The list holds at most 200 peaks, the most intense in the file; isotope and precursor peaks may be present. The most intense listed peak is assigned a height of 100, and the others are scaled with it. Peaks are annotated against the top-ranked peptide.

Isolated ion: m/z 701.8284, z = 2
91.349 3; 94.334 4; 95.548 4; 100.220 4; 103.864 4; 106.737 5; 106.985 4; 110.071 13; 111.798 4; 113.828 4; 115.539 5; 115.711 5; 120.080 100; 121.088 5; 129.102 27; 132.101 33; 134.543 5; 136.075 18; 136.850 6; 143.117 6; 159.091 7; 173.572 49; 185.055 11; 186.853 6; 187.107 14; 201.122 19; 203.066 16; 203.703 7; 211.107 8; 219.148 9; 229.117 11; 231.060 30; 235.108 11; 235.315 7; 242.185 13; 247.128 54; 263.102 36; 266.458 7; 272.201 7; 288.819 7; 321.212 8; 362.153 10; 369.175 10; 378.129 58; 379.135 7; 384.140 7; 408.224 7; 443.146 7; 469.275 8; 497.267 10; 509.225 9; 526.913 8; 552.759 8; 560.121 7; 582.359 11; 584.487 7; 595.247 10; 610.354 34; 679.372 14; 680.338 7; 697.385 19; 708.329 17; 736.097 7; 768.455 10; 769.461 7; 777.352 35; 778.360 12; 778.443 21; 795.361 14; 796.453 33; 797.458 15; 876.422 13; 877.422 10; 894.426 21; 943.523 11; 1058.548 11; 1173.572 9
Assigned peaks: y1 +L (132.101), y2 +D (247.128), y3 +D (362.153), y4 +F (509.225), b2 +KL (242.185), b5 +S(ph)DA (595.247), b6 +L (708.329), b7 +S (795.361), b8 +V (894.426), y2-H2O (229.117), b5-H3PO4 (497.267), b6-H3PO4 (610.354), b7-H3PO4 (697.385), b7-H2O (777.352), b8-H3PO4 (796.453), b8-H2O (876.422), b9-H3PO4 (943.523), b10-H3PO4 (1058.548), b11-H3PO4 (1173.572), a6 (680.338), SV internal (187.107), LS internal (201.122), DD-CO internal (203.066), DD internal (231.060), FD-CO internal (235.108), FD internal (263.102), FDD internal (378.129), immonium F (120.080), FDD internal 13C (379.135), b7-H2O 13C (778.360), b8-H3PO4 13C (797.458), b8-H2O 13C (877.422)
Interpretation: KLS(ph)DALSVFDDL, firm, 99%
Modifications: phosphorylation on S3 | Formula: C59H96N13O24P | Calculated mass: 1401.6429 Da | Precursor mass error: -0.4 ppm | Share of listed intensity explained: 64% | Measured neutral mass: 1401.642 Da

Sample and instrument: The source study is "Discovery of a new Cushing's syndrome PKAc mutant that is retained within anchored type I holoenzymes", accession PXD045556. Species listed for the study: Escherichia coli and Homo sapiens. The sample: material: purified recombinant PKA catalytic subunit; genotype: PKAc W196G; method: nano-LC C18, Orbitrap Fusion, HCD DDA.